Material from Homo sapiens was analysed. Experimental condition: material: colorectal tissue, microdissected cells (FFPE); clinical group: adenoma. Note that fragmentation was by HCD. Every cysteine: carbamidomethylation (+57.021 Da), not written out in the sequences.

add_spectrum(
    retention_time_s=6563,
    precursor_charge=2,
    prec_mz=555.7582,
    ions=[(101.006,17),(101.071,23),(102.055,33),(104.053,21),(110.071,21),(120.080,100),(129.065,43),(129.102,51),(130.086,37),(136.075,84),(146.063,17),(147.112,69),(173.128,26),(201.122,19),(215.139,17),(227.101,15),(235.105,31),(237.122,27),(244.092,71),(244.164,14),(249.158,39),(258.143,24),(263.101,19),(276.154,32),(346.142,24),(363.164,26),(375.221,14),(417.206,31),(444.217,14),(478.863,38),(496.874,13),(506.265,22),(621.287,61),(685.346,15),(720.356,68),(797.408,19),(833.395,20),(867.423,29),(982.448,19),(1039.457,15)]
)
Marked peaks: 120.080 -> imm F, 244.092 -> b_3, 147.112 -> y_1, 720.356 -> y_6, 621.287 -> y_5, 129.102 -> y_1-H2O, 129.065 -> b_2, 130.086 -> y_1-NH3, 102.055 -> imm E, 276.154 -> y_2, 235.105 -> internal DF-CO, 867.423 -> y_7, 258.143 -> y_2-H2O, 346.142 -> internal VN(deam)M, 101.071 -> a_2, 506.265 -> y_4, 104.053 -> imm M, 263.101 -> internal DF, 982.448 -> y_8, 375.221 -> y_3
Candidates, best first:
1. AGDFVN(deam)MVEK: very high, 99%
Mods: deamidation on N6
Intensity explained: 62%
Source protein: 60 kDa heat shock protein, mitochondrial (HSPD1, P10809)
Organism: Homo sapiens
Residues whose order the peaks leave open: A1-G2